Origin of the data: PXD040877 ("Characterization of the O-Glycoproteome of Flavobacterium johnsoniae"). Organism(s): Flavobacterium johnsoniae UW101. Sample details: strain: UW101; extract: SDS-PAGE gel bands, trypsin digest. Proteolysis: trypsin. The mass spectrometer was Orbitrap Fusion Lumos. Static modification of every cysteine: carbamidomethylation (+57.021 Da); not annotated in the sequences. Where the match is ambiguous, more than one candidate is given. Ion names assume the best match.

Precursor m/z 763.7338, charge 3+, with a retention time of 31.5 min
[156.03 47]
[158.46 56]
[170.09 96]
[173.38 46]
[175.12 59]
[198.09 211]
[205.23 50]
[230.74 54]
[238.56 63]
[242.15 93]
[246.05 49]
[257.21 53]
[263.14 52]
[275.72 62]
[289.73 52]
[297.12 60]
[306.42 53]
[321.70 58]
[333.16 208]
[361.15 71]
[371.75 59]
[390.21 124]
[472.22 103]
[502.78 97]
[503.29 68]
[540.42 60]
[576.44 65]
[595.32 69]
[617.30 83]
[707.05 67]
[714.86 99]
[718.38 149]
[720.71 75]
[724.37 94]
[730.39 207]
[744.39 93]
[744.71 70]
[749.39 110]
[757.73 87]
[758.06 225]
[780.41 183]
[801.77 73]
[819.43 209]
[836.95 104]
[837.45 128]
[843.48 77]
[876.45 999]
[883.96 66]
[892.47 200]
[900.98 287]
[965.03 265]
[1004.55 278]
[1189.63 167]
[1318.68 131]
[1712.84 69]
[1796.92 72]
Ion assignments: y1 +R 175.12, y3 +SQ 390.21, y4 +I 503.29, y6 +SQ 718.38, y7 +T 819.43, y8 +G 876.45, y9 +K 1004.55, y9^2 502.78, y11 +GQ 1189.63, y11^2 595.32, y12 +E 1318.68, y14^2 +LQ 780.41, y15^2 +L 836.95, y16^2 +Q 900.98, y17^2 +K 965.03, b2 +[Delta:H(2)C(2)]-NG 198.09, b3 +Y 361.15, b5 +KQ 617.30, b6 +L 730.39, b7 +L 843.48, y13-18^2 714.86, y16-17^2 892.47, b4-17 472.22, a2 170.09, a3 333.16, precursor-18^3 757.73, precursor-17^3 758.06, int(QL) 242.15, y15^2 iso1 837.45
ID: [Delta:H(2)C(2)]-NGYKQLLQEGQKGTSQISQR
Assignment confidence: 0.90
Modified residues: an acetaldehyde adduct on the N-terminus
Calculated mass: 2288.1873 Da
Explained intensity: 75%
Cleavages seen: 15 of 19
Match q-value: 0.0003
Organism: Flavobacterium johnsoniae
Observed mass: 2288.180 Da